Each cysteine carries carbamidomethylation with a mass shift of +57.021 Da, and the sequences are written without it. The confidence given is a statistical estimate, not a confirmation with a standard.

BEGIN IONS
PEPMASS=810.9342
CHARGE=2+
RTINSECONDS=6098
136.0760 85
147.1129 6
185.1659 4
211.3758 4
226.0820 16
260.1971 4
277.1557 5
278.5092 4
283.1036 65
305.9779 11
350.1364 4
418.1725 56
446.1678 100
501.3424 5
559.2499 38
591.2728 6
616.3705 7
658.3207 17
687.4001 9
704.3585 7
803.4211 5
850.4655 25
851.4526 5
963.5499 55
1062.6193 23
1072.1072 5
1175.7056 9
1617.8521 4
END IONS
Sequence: AN(-nh3)GGYLVLYADQLLK
Assignment confidence: 0.70
Competing matches: nothing close
Ion assignments:
  136.0760 imm Y
  147.1129 y_1+
  226.0820 b_3+
  260.1971 y_2+
  277.1557 internal-YL
  283.1036 b_4+
  350.1364 internal-YAD
  418.1725 a_5+
  446.1678 b_5+
  501.3424 y_4+
  559.2499 b_6+
  616.3705 y_5+
  658.3207 b_7+
  687.4001 y_6+
  850.4655 y_7+
  963.5499 y_8+
  1062.6193 y_9+
  1175.7056 y_10+

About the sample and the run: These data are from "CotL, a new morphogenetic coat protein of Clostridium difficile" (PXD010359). Origin (species): Clostridioides difficile 630. Sample conditions: strain: 630; material: spores; extract: total spore proteins, urea 8 M. Peptides were produced with trypsin as the protease. The instrument in this experiment was Q Exactive HF; ions were fragmented by HCD.